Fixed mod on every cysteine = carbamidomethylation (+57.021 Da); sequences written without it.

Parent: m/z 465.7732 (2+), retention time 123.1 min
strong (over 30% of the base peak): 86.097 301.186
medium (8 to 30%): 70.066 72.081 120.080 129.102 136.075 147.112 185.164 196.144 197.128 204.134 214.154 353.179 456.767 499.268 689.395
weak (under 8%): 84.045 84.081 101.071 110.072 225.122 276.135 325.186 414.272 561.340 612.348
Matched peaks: {"301.186": "y3", "86.097": "immonium L/I", "456.767": "parent-H2O 2+", "214.154": "a2", "129.102": "y1-H2O", "70.066": "immonium P", "120.080": "immonium F", "689.395": "y7", "353.179": "b4-NH3", "204.134": "y2", "147.112": "y1", "499.268": "b5-H2O", "101.071": "a1", "612.348": "b6-H2O", "84.081": "immonium K-NH3", "561.340": "y5", "414.272": "y4", "225.122": "b2-NH3", "276.135": "int GAF", "84.045": "immonium Q-NH3"}
First choice: QLGAFLPGK
Confidence: confident, 99%
PTMs: none
Formula: C44H71N11O11
Backbone bonds with an ion: 6 of 8
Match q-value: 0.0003
Precursor neutral mass: 929.532 Da

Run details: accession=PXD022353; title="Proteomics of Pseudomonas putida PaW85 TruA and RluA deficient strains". The analysed material came from Pseudomonas putida KT2440. Recorded for this sample: strain: PaW85 (KT2440 isogenic); material: whole cells; genotype: wild type; medium: M9 glucose + casamino acids; time: mid-log phase. Peptides were produced with trypsin as the protease. Acquisition was done on LTQ Orbitrap XL.